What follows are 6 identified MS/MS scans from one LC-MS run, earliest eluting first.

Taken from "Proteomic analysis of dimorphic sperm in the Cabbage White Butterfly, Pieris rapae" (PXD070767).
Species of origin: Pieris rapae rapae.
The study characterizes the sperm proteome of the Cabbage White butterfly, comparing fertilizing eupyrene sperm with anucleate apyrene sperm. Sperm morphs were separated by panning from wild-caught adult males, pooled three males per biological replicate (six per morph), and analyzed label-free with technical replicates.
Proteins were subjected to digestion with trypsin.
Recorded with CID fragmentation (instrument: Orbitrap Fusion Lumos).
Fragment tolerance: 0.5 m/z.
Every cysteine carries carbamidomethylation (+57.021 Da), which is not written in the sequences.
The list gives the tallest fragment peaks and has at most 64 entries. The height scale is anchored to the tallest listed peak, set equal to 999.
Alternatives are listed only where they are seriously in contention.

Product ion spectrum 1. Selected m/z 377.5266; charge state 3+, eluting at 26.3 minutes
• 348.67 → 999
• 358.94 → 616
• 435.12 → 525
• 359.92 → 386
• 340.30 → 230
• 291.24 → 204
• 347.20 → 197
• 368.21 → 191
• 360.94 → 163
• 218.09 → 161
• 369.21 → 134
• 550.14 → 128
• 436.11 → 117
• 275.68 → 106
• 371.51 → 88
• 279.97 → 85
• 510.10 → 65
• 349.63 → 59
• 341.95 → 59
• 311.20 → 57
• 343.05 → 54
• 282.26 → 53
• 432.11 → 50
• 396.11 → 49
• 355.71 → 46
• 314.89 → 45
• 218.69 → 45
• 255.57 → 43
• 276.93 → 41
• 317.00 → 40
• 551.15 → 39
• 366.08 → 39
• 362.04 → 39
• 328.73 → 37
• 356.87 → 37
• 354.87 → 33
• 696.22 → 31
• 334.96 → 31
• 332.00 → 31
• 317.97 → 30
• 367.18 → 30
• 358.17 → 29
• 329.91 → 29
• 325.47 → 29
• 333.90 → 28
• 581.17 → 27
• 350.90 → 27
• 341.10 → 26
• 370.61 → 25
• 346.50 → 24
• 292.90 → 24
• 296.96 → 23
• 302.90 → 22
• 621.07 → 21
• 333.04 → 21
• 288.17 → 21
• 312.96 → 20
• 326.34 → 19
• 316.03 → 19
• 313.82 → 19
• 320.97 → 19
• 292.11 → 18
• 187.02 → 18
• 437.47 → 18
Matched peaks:
- y3, 435.12
- y3 2+, 218.09
- y4, 550.14
- y4 2+, 275.68
- y6 2+, 368.21
- b4, 396.11
- b5, 510.10
- b6, 581.17
- b6 2+, 291.24
- b7, 696.22
- b7 2+, 348.67
- parent-H2O 3+, 371.51
- y3 M+1, 436.11
- y4 M+1, 551.15
Peptide call: RPAANADPYR (strong, 85%)
Calculated mass: 1129.5629 Da | Matched intensity: 46%

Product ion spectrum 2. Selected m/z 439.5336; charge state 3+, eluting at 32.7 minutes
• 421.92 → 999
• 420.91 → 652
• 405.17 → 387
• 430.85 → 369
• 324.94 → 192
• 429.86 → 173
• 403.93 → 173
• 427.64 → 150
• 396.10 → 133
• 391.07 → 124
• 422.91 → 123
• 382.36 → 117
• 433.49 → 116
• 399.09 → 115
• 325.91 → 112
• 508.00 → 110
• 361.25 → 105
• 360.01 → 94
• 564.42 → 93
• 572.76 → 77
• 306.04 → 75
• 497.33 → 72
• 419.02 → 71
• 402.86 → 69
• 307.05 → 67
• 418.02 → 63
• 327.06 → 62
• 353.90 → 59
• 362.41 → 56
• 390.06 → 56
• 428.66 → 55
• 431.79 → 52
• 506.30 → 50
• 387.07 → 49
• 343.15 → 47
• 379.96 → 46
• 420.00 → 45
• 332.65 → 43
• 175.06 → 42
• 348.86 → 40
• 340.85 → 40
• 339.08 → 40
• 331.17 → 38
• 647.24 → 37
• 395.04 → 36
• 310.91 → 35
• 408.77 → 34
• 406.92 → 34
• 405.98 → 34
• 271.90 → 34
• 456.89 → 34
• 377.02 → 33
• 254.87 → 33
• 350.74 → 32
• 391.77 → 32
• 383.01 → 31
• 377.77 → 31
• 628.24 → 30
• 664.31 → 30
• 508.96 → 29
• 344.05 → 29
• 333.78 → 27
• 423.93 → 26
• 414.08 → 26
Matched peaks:
- y1, 175.06
- y2, 306.04
- y3, 420.91
- y4, 508.00
- y9 3+, 382.36
- b7 2+, 405.17
- y3-NH3, 403.93
- b7-H2O 2+, 396.10
- parent-H2O 3+, 433.49
- y4 M+1, 508.96
Peptide call: ATQHELESDMR (strong, 85%)
Calculated mass: 1315.5827 Da | Matched intensity: 29%

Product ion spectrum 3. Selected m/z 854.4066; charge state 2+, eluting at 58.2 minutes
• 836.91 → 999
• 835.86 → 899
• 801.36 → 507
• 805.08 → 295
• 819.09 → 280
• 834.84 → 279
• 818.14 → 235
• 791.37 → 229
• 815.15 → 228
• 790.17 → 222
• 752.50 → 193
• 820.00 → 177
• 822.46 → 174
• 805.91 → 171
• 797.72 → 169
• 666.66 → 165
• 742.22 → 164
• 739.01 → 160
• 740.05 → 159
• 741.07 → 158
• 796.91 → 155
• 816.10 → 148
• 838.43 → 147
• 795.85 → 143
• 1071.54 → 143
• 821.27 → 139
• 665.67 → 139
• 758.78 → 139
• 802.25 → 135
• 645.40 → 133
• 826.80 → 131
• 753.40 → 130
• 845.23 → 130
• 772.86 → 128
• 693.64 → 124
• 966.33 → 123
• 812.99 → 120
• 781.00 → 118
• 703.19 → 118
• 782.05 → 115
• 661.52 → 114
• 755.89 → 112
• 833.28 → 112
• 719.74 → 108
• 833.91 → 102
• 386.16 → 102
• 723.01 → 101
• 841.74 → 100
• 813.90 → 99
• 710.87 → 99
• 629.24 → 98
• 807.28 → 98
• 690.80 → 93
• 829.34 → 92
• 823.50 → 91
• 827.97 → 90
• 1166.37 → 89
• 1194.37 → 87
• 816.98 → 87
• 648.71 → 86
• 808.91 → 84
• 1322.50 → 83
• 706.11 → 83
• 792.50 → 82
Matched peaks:
- y3, 386.16
- y5, 629.24
- y6, 742.22
- y9, 1166.37
- y13 2+, 805.08
- b8, 966.33
- b10, 1194.37
- b11, 1322.50
- b7-H2O, 801.36
- b7-H2O M+1, 802.25
Peptide call: VAQNENYFLDQPNR (very strong, 99%)
Calculated mass: 1706.8012 Da | Matched intensity: 16%

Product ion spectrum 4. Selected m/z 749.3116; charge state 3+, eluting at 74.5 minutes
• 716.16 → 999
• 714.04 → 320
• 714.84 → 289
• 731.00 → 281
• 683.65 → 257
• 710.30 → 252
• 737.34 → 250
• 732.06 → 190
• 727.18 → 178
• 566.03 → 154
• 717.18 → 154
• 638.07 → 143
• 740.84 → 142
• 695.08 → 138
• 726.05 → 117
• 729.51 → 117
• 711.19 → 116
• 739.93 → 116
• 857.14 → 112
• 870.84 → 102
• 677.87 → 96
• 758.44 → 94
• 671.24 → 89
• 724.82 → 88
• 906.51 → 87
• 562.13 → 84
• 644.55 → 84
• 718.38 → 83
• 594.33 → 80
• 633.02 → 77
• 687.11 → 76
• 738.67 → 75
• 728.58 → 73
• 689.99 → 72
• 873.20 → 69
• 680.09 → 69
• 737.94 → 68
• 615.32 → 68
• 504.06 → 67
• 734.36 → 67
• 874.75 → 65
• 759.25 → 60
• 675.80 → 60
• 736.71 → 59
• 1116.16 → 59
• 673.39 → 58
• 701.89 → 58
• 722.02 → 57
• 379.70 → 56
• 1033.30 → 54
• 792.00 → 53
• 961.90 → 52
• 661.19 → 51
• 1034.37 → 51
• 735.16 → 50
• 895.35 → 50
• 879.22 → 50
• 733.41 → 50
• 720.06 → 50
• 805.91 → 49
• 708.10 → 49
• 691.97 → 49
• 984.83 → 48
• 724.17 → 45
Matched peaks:
- y5, 562.13
- y6, 661.19
- y7, 758.44
- y8, 873.20
- y9, 1033.30
- y10 2+, 566.03
- y11 2+, 594.33
- y12 2+, 638.07
- y13 2+, 695.08
- b6, 726.05
- b7, 857.14
- b10, 1116.16
- b6-H2O, 708.10
- y7 M+1, 759.25
Peptide call: AMTDCFMDSGPCDPVSQSLK (very strong, 99%)
Calculated mass: 2244.9160 Da | Matched intensity: 17%

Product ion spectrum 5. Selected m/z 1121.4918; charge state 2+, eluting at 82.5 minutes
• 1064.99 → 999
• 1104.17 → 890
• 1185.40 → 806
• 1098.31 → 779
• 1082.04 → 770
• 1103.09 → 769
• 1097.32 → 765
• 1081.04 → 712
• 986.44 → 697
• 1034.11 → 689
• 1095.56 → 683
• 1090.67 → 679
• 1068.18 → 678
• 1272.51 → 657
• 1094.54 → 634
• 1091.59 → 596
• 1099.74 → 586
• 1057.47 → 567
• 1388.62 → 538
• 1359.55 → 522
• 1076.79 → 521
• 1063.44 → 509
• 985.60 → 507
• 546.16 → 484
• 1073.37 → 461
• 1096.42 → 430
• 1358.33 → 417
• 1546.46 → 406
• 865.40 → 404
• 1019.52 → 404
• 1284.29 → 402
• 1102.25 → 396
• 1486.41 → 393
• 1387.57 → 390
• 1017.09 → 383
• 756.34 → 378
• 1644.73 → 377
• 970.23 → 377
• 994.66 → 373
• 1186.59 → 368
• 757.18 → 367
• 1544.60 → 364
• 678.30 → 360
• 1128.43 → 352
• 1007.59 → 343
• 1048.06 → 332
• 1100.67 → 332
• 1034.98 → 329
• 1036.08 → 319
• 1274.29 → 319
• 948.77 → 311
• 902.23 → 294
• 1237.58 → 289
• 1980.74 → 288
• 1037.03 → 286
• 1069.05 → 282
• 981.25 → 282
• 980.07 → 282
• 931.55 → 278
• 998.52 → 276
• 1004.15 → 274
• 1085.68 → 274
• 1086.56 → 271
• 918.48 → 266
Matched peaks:
- y5, 546.16
- y7, 756.34
- y10, 1128.43
- y11, 1185.40
- y12, 1272.51
- y13, 1387.57
- y19 2+, 1085.68
- b8, 970.23
- b9, 1057.47
- b13, 1486.41
- y11 M+1, 1186.59
Peptide call: AM(ox)TDCFLDSGPCDPIAQSIK (strong, 90%)
Calculated mass: 2240.9752 Da | Matched intensity: 17%

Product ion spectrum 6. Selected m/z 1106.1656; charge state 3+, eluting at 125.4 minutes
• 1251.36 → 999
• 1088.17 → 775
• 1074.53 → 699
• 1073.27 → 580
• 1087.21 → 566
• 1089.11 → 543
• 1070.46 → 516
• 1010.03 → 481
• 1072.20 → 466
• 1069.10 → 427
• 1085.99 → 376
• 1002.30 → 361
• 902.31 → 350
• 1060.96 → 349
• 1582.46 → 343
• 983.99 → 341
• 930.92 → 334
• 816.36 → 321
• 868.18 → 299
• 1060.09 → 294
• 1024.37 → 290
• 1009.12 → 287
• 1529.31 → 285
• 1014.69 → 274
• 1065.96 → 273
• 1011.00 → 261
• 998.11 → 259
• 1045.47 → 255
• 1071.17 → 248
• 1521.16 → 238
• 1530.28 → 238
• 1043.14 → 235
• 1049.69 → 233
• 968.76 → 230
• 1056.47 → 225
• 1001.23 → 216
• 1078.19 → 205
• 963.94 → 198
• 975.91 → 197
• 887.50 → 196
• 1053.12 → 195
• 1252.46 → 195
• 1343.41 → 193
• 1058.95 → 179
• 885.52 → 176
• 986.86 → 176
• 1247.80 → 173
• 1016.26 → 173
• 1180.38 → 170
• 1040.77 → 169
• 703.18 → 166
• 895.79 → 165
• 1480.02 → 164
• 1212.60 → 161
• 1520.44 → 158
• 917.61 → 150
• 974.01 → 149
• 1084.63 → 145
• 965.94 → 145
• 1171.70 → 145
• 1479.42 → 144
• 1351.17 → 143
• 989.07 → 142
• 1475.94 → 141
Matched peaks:
- y6, 703.18
- y7, 816.36
- y8, 887.50
- y10, 1072.20
- y11, 1171.70
- y13, 1343.41
- y18 2+, 975.91
- y20 2+, 1069.10
- y28 2+, 1529.31
- b10, 1180.38
- b15 2+, 895.79
- b16 2+, 930.92
- b19 2+, 1073.27
- b23 2+, 1251.36
- b8 or y17 2+, 902.31
Peptide call: VCPETESVYDDAFFEALDGVANALDNLDAR (strong, 90%)
Calculated mass: 3315.4878 Da | Matched intensity: 27%